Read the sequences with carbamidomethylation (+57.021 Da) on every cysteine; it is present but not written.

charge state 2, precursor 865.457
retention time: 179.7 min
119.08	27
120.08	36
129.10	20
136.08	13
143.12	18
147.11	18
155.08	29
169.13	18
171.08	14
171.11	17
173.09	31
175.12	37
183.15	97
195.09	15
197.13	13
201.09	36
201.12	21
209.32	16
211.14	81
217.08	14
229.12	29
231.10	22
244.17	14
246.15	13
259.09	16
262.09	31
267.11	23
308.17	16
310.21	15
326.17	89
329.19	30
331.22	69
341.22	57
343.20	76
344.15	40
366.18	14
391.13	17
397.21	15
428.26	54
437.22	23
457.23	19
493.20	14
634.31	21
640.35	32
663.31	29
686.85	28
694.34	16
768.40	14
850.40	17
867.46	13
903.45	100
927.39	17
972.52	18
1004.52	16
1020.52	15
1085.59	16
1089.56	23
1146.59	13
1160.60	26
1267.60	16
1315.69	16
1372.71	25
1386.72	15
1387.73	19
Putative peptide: DLDLLASVPSPSSSVSR (0.90)
Modified residues: none
Calculated monoisotopic mass: 1728.8894 Da
Bonds covered: 7 of 16
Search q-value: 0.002
Neutral mass: 1728.899 Da
Peaks accounted for:
| m/z | ion |
|---|---|
| 175.12 | y1 |
| 903.45 | y9 |
| 1089.56 | y11 |
| 1160.60 | y12 |
| 229.12 | b2 |
| 344.15 | b3 |
| 457.23 | b4 |
| 201.12 | a2 |

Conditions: The biological material was derived from Felis catus. Sample details: material: brain tissue; health: healthy. Protease: trypsin. Fragmentation was carried out by HCD, with Q Exactive HF as the instrument.